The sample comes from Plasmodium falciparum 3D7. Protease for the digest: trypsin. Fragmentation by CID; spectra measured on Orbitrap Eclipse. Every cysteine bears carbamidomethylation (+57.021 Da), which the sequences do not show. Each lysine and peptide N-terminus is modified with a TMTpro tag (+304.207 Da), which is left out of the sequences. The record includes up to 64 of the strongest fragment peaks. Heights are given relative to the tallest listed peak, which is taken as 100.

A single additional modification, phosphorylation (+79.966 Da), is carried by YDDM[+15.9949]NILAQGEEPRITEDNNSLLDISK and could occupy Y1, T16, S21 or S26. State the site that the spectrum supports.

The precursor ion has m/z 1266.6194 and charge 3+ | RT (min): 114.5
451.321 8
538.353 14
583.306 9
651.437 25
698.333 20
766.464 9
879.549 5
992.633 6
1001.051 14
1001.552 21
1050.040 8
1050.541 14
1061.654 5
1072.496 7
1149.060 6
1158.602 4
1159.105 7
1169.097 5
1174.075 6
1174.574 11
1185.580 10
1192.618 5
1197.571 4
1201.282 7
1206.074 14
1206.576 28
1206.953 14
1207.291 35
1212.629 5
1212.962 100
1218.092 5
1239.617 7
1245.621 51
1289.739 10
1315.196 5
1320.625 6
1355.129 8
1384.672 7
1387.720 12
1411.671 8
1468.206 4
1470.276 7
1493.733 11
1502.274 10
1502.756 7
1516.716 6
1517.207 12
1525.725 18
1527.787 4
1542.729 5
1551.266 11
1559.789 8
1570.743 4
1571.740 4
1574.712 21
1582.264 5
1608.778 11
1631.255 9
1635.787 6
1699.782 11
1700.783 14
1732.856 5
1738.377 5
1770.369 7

Site: S21. Peptide: YDDM[+15.9949]NILAQGEEPRITEDNNS[+79.9663]LLDISK. Ion(s) b18²⁺ at 1206.074, y9 at 1387.720 and y10 at 1502.756: match for S21, no match for T16. Placement on S21 fits y2 at 538.353, y3 at 651.437 and y4 at 766.464; placement on S26 does not. Supporting ion data: b3 at 698.333, b18²⁺ at 1206.074 and y9 at 1387.720. Fit: S21, not Y1.

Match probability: 0.99
Identified fragments:
1206.576,b18²⁺ isotope
651.437,y3
1001.552,y15-H3PO4²⁺ isotope
698.333,b3
1050.541,y15²⁺ isotope
538.353,y2
1700.783,b12 isotope
1001.051,y15-H3PO4²⁺
1206.074,b18²⁺
1387.720,y9
1699.782,b12
1289.739,y9-H3PO4
1185.580,b7
583.306,b2
766.464,y4
451.321,y1
1050.040,y15²⁺
1159.105,y18-H3PO4²⁺ isotope
1072.496,b6
1502.756,y10
1384.672,b9
1635.787,b12-CH4SO
992.633,y6
879.549,y5
1061.654,y7-H3PO4
1192.618,b8-CH4SO
1571.740,b11 isotope
1158.602,y18-H3PO4²⁺
1197.571,b18-NH3²⁺
1570.743,b11